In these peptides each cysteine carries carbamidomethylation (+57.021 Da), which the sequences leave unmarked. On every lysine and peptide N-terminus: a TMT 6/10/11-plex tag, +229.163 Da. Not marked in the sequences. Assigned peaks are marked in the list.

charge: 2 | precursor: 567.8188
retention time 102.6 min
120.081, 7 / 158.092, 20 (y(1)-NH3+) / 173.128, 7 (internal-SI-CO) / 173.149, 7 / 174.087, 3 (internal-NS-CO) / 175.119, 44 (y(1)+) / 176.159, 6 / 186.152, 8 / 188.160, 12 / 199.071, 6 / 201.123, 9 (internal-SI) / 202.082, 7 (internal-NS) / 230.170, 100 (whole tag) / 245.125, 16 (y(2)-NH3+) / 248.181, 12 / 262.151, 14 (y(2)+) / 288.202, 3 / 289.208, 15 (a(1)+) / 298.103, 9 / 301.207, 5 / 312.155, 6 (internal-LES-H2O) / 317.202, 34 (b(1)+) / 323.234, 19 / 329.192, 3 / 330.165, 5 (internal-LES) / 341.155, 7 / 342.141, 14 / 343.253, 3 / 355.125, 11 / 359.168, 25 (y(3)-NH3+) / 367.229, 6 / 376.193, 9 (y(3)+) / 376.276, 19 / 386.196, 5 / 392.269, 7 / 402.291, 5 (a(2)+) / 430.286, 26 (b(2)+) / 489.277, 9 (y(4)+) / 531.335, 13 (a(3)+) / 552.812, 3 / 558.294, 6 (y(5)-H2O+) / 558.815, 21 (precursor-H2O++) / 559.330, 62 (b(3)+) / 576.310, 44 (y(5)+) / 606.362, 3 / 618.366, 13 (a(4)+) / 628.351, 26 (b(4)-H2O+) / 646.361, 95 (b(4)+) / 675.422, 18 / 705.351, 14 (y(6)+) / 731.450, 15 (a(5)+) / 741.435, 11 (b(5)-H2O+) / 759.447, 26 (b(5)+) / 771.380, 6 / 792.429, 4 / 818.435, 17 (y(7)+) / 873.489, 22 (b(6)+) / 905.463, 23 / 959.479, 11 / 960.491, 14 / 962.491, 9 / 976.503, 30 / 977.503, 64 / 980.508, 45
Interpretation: SLESINSR
Certainty: high
Other contenders: none close
Error: -1.1 ppm
Share of listed intensity explained: 65%
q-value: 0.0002
From protein: Large ribosomal subunit protein eL30 (RPL30, P62888)
Position in protein: 10-17

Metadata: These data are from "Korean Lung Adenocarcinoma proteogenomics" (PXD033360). The origin of the sample is Homo sapiens. Recorded for this sample: material: lung tissue; clinical group: never-smoker lung adenocarcinoma without EGFR or ALK alteration; extract: tryptic peptides, high-pH reversed-phase fraction, global proteome; fraction: 13. Protease for the digest: trypsin. Instrument: Q Exactive (fragmentation by HCD).